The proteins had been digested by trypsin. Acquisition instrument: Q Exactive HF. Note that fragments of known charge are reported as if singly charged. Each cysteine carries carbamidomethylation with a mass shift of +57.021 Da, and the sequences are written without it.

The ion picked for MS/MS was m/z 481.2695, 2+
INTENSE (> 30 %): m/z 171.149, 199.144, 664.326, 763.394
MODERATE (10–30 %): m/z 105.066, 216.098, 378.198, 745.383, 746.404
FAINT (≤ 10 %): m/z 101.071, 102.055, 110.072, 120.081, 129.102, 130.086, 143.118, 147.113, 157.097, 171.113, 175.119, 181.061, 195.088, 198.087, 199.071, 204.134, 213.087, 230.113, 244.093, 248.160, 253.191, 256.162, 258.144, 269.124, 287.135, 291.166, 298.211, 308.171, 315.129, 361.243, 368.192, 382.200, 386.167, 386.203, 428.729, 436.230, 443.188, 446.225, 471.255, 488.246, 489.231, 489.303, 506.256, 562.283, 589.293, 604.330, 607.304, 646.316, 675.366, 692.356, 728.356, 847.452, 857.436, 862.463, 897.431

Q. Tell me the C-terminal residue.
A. K (lysine).

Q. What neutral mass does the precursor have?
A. Evaluating 2 × (m/z − 1.00728) gives 960.524 Da.

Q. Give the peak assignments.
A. y1 +K 147.113, y2 +G 204.134, y3 +S 291.166, y4 +S 378.198, y5 +Q 506.256, y6 +T 607.304, y7 +G 664.326, y8 +V 763.394, y8^2+ 382.200, y9 +V 862.463, b2 +VV 199.144, b3 +V 298.211, y1-H2O 129.102, y1-NH3 130.086, y5-H2O 488.246, y5-NH3 489.231, y6-H2O 589.293, y7-H2O 646.316, y8-H2O 745.383, a2 171.149, int VG 157.097, int QS-H2O 198.087, int QS 216.098, int TQ 230.113, int VGT 258.144, int GTQ-H2O 269.124, int GTQ 287.135, int VGTQ 386.203, immonium Q 101.071

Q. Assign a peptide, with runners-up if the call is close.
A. VVVGTQSSGK
Match confidence: near certain

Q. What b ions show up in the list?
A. b2 and b3.

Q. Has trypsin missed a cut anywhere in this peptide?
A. There are none.

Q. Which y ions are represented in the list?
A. y1, y2, y3, y4, y5, y6, y7, y8 and y9.

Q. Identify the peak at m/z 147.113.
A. m/z 147.113 corresponds to y1, i.e. the last residue (K), charge 1+.